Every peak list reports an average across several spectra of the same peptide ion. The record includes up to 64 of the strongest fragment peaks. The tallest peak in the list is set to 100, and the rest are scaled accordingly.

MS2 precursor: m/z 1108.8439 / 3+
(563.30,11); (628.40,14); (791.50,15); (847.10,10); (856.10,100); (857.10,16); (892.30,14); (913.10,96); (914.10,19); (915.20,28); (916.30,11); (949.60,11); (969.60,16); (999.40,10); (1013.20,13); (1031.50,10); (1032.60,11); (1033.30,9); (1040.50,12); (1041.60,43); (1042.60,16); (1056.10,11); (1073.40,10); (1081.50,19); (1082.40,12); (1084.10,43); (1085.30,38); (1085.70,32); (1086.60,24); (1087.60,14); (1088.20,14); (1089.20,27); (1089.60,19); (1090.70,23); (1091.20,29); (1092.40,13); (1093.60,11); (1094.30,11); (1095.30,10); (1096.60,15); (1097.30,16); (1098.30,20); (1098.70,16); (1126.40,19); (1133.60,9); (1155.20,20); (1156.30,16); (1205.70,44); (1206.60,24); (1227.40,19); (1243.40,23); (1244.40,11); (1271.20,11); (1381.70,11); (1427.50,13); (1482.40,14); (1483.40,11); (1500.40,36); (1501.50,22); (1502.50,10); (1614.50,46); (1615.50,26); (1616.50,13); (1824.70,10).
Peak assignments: y8 = 892.30, y10 +SF = 1126.40, y11 +T = 1227.40, y13 +SL = 1427.50, y17 = 1824.70, y17++ = 913.10, y18++ +L = 969.60, y19++ +S = 1013.20, y20++ +G = 1041.60, y23++ +SLQ = 1205.70, y24++ +M = 1271.20, b8 = 915.20, b11 +SLQ = 1243.40, b14 +GSL = 1500.40, b15 +N = 1614.50, b18++ +PDA = 949.60, b26++ = 1381.70, b10-H2O = 1097.30, b10-NH3 = 1098.30, b20-H2O++ = 1040.50, y16++ or b16++ = 856.10, b28++ or b14-H2O = 1482.40, b8 M+1 = 916.30, b11 M+1 = 1244.40, b14 M+1 = 1501.50, b15 M+1 = 1615.50
Shortlist:
1) EQVAQDLMSLQGSLNPDASLTSFDDVDSGER, probability 90%
Mods: none
Formula: C137H218N38O56S
Monoisotopic mass: 3323.5100 Da
Backbone bonds with an ion: 12 of 30
Order not fixed by the main ion series: E1-L7, S9-Q11, P16-A18, S19-L20, S22-F23, D24-V26, D27-R31

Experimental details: Species: Rattus norvegicus. Fragmentation was done with CID. Fragment masses are of low resolution, good to about 0.5 m/z.